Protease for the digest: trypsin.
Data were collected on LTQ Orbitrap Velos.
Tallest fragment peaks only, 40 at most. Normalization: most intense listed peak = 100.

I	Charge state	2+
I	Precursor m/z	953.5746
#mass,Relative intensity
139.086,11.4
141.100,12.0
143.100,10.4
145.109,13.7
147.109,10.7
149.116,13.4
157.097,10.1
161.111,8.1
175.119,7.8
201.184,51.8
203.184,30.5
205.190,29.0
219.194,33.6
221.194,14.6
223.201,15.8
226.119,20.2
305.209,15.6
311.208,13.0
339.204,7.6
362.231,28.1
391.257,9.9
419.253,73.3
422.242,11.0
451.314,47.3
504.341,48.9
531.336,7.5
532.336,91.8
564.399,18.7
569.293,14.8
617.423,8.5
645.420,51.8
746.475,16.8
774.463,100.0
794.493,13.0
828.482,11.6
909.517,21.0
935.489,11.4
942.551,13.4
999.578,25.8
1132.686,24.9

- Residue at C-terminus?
  Lysine, symbol K.

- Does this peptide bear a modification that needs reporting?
  Yep: an iTRAQ 8-plex tag on the N-terminus and an iTRAQ 8-plex tag on K13.

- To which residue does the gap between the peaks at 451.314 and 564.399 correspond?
  Peak-to-peak difference 113.085; matches leucine or isoleucine (L/I), residue mass 113.084.

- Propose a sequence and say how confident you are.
  (itraq8)-GGILEPAGITEIK(itraq8) - 99%

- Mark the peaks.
  * 774.463 = b(5)
* 532.336 = b(3)
* 419.253 = b(2)
* 645.420 = b(4)
* 504.341 = a(3)
* 451.314 = y(1)
* 362.231 = b(1)
* 999.578 = b(8)
* 1132.686 = y(8)
* 226.119 = int(PAG)
* 564.399 = y(2)
* 305.209 = cleaved tag
* 569.293 = int(PAGITE)
* 942.551 = b(7)
* 794.493 = y(4)
* 391.257 = a(2)
* 617.423 = a(4)

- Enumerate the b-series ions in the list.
  b1, b2, b3, b4, b5, b7 and b8.

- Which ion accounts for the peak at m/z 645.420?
  m/z 645.420 is identified as b(4), representing the first 4 residues (GGIL), charge 1+.

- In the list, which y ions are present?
  y1, y2, y4 and y8.